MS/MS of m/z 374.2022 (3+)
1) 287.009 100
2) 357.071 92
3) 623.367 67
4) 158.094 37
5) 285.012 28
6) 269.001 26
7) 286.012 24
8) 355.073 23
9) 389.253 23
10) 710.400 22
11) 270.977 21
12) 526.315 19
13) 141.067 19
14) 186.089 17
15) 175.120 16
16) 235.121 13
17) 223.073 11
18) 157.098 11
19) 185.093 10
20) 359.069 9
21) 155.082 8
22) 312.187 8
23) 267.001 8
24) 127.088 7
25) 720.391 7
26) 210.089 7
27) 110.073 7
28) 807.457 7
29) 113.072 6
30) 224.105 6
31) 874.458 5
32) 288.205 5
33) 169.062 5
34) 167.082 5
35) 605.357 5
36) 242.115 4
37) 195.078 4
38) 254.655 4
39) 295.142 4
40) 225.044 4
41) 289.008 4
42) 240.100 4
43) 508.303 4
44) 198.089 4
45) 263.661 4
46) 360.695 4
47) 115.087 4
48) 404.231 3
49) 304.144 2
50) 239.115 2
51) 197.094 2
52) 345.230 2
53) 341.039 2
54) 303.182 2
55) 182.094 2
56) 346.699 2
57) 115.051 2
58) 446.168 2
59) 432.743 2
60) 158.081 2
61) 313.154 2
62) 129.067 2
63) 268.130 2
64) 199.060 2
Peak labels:
* 175.12 = y(1)
* 288.21 = y(2)
* 389.25 = y(3)
* 526.32 = y(4)
* 263.66 = y(4)^2
* 623.37 = y(5)
* 312.19 = y(5)^2
* 710.40 = y(6)
* 807.46 = y(7)
* 404.23 = y(7)^2
* 432.74 = y(8)^2
* 186.09 = b(2)
* 508.30 = y(4)-18
* 254.66 = y(4)-18^2
* 605.36 = y(5)-18
* 303.18 = y(5)-18^2
* 346.70 = y(6)-18^2
* 169.06 = b(2)-17
* 239.12 = b(3)-18
* 240.10 = b(3)-17
* 158.09 = a(2)
* 224.11 = internal-GPS-18
* 242.12 = internal-GPS
* 313.15 = internal-AGPS
* 110.07 = Imm-H
Proposed peptide: NAAGPSPHTLR
Probability: 99%
Could also be: nothing close
Modified residues: none | Bonds covered: 9 of 10 | Protein: Rho GTPase-activating protein 17 (ARHGAP17, Q68EM7) | Residues: 620-630 | Order taken from the database: N1-A2

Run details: The sample under study is from Homo sapiens. These are HCD spectra.